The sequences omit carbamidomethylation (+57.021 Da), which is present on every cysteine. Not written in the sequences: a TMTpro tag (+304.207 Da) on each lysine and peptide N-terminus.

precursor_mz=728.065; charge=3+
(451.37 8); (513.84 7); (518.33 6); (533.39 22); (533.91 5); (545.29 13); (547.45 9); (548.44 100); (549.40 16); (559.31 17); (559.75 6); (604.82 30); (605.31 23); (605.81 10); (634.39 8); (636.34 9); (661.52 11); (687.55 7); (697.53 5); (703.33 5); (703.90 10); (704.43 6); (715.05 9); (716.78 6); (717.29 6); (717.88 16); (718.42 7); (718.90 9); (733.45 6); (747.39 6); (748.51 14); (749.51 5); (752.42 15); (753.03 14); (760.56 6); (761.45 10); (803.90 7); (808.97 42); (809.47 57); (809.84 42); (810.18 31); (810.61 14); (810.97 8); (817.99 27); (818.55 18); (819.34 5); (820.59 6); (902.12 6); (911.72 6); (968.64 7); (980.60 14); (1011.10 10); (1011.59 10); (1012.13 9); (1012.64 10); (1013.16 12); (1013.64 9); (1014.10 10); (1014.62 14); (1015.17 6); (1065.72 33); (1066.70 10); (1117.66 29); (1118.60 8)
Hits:
1. TVEVSCHPGYSLPK [99%]
PTMs: only the fixed ones; Intensity explained: 48%; Bond coverage: 11 of 13; Precursor neutral mass: 2181.173 Da
Ions assigned: 451.37 y1; 533.39 y7^2; 548.44 y2; 549.40 y2 iso1; 559.31 b7^2; 634.39 b3; 636.34 b9^2; 661.52 y3; 717.88 b10^2; 733.45 b4; 748.51 y4; 749.51 y4 iso1; 752.42 b11-H2O^2; 761.45 b11^2; 808.97 b12-H2O^2; 817.99 b12^2; 820.59 b5; 911.72 y5; 968.64 y6; 980.60 b6; 1065.72 y7; 1066.70 y7 iso1; 1117.66 b7; 1118.60 b7 iso1

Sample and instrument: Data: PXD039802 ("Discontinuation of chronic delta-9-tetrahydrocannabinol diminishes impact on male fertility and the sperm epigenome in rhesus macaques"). This one is from Macaca mulatta. Seminal fluid proteins digested on S-Trap micro with trypsin, labelled with TMTpro 18-plex in two plexes with pooled references; 2D reversed-phase fractionation (20 fractions), 140-min LC, Orbitrap Fusion SPS-MS3. The sample: run type: fraction series; material: seminal fluid; mixed conditions: pre-THC, moderate THC, heavy THC and post-discontinuation samples plus pooled reference. The peptides result from digestion with trypsin. Acquisition instrument: Orbitrap Fusion. Fragment tolerance: 0.5 m/z.